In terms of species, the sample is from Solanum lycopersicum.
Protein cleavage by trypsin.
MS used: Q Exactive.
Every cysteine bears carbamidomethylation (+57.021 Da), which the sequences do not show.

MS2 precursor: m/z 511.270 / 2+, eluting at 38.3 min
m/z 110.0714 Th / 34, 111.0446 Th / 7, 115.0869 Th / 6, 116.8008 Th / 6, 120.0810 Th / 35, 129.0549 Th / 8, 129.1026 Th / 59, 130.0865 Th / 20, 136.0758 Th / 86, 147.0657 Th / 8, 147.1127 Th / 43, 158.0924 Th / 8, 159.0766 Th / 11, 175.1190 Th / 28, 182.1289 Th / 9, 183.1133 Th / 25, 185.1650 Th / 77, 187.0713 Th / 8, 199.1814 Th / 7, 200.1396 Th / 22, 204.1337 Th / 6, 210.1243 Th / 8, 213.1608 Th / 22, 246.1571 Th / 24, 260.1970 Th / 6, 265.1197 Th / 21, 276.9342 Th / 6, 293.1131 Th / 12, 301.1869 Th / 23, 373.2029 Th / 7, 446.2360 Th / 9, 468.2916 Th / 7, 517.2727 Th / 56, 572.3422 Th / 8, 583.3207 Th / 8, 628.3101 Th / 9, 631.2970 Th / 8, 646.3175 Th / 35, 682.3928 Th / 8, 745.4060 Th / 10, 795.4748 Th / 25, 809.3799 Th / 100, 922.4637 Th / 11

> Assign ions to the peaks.
136.0758,imm Y
158.0924,y1-NH3
175.1190,y1
185.1650,a2
213.1608,b2
246.1571,y2
265.1197,internal-YE-CO
293.1131,internal-YE
446.2360,y4
517.2727,y5
628.3101,y6-H2O
646.3175,y6
809.3799,y7
922.4637,y8

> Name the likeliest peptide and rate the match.
VLYEAAEAR
Assignment confidence: very high, 99%

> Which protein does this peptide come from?
HotDog ACOT-type domain-containing protein (LOC101255027, A0A3Q7I312), residues 260 to 268.